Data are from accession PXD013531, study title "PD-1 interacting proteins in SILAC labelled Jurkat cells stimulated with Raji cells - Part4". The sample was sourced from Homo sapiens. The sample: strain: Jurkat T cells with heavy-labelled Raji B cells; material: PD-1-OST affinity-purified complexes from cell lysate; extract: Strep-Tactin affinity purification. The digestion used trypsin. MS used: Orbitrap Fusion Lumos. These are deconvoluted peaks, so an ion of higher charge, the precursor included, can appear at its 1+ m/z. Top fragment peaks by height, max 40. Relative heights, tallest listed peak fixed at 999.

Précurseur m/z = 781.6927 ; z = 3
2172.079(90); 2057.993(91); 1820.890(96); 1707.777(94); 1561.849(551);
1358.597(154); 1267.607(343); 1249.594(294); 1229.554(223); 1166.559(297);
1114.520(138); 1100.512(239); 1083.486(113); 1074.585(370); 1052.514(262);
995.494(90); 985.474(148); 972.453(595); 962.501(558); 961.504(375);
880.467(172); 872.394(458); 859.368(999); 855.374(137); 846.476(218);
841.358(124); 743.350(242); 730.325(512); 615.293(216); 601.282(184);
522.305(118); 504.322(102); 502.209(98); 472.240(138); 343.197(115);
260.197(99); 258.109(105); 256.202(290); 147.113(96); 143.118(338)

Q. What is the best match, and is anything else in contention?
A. MQQNIQELEEQLEEEESAR(+10)
Probability: 0.99

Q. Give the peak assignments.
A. 258.109 -> internal-QE; 343.197 -> y3; 472.240 -> y4; 502.209 -> b4; 601.282 -> y5; 615.293 -> b5; 730.325 -> y6; 743.350 -> b6; 841.358 -> y7-H2O; 855.374 -> b7-NH3; 859.368 -> y7; 872.394 -> b7; 972.453 -> y8; 985.474 -> b8; 1083.486 -> y9-NH3; 1100.512 -> y9; 1114.520 -> b9; 1229.554 -> y10; 1358.597 -> y11

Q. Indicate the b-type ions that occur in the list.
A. b4, b5, b6, b7, b8 and b9.

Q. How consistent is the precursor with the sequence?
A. The deviation from the calculated m/z of 781.6930 is -0.4 ppm.

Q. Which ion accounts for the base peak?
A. The peak at m/z 859.368 is assigned to y7, which represents the last 7 residues (EEEESAR), charge 1+.

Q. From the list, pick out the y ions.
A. y3, y4, y5, y6, y7, y8, y9, y10 and y11.